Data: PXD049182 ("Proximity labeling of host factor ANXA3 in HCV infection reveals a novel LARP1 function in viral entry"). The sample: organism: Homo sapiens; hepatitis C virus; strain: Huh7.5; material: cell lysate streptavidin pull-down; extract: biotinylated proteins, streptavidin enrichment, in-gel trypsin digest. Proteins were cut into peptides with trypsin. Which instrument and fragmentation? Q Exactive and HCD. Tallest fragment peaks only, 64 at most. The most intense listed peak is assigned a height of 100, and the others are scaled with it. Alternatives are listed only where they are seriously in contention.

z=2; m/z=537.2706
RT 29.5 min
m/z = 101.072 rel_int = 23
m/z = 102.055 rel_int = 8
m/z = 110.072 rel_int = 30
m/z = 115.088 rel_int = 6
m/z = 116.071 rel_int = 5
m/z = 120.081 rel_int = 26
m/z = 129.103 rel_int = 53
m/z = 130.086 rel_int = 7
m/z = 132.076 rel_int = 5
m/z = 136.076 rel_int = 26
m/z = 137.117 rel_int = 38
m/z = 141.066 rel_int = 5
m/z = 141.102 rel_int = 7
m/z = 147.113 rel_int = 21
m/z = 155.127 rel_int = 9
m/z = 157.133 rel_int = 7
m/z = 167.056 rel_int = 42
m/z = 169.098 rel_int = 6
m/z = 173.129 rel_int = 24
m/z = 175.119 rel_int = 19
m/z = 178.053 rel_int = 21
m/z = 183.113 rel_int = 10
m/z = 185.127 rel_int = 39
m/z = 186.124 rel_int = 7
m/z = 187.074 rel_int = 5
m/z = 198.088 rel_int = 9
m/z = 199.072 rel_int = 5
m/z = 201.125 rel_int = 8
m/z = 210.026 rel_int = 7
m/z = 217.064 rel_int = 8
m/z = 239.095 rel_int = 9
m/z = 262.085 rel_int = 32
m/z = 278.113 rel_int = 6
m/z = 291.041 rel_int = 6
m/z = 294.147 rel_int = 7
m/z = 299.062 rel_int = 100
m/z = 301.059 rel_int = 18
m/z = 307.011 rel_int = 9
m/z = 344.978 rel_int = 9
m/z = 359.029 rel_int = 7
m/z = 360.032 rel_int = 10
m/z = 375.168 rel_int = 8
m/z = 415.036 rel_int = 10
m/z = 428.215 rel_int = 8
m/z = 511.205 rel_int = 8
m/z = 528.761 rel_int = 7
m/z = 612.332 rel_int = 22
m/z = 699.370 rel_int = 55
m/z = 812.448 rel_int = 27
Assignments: 185.127 [y_1+]; 428.215 [y_3+]; 612.332 [y_5+]; 699.370 [y_6+]; 812.448 [y_7+]; 262.085 [b_2+]; 375.168 [b_3+]; 198.088 [b_2-CH4SO+]; 528.761 [prec-NH3++]; 101.072 [immonium Q]
Leading candidate: M(+15.99)NLSAIQDR(+10.01)
Confidence: 99%
Runners-up: none found
PTMs: oxidation on M1 and a heavy SILAC label on R9; Matched intensity: 27%; Bond coverage: 5 of 8; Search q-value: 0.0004; Measured neutral mass: 1072.527 Da; Stretches of unproven order: M1-N2, A5-I6, Q7-D8